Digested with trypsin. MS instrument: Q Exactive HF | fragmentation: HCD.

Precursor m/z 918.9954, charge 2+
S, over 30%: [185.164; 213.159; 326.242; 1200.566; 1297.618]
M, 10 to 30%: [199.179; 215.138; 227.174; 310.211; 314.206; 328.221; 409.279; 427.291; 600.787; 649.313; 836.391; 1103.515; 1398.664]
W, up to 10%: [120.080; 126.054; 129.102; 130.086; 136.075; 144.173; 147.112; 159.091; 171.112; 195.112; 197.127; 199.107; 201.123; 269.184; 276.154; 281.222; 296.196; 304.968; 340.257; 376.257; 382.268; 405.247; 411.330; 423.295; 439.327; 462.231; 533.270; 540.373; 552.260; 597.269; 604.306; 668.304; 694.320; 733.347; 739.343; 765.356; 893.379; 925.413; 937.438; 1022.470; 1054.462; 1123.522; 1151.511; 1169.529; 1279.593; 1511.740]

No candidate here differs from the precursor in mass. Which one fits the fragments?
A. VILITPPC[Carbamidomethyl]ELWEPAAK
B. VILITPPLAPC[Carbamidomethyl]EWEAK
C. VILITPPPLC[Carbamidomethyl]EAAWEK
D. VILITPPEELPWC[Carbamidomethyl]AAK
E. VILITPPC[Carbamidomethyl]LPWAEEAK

Choose C, VILITPPPLC[Carbamidomethyl]EAAWEK. Series b and y, matched ions: 13 for A, 14 for B, 19 for C, 13 for D and 14 for E.

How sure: 0.99
Peak identities:
m/z 129.102: y1-H2O
m/z 130.086: y1-NH3
m/z 147.112: y1
m/z 159.091: Imm-W
m/z 171.112: int TP-CO
m/z 185.164: a2
m/z 195.112: int PP
m/z 197.127: int IT-H2O
m/z 199.107: int TP
m/z 199.179: int IL-CO
m/z 213.159: b2
m/z 215.138: int IT
m/z 227.174: int IL
m/z 276.154: y2
m/z 310.211: int LIT-H2O
m/z 326.242: b3
m/z 328.221: int LIT
m/z 340.257: int ILI
m/z 405.247: int PPPL
m/z 411.330: a4
m/z 439.327: b4
m/z 462.231: y3
m/z 533.270: y4
m/z 540.373: b5
m/z 552.260: y9(2+)
m/z 597.269: int PPLC[Carbamidomethyl]E
m/z 600.787: y10(2+)
m/z 604.306: y5
m/z 649.313: y11(2+)
m/z 668.304: int PPLC[Carbamidomethyl]EA
m/z 694.320: int PPPLC[Carbamidomethyl]E
m/z 733.347: y6
m/z 893.379: y7
m/z 1103.515: y9
m/z 1200.566: y10
m/z 1297.618: y11
m/z 1398.664: y12
m/z 1511.740: y13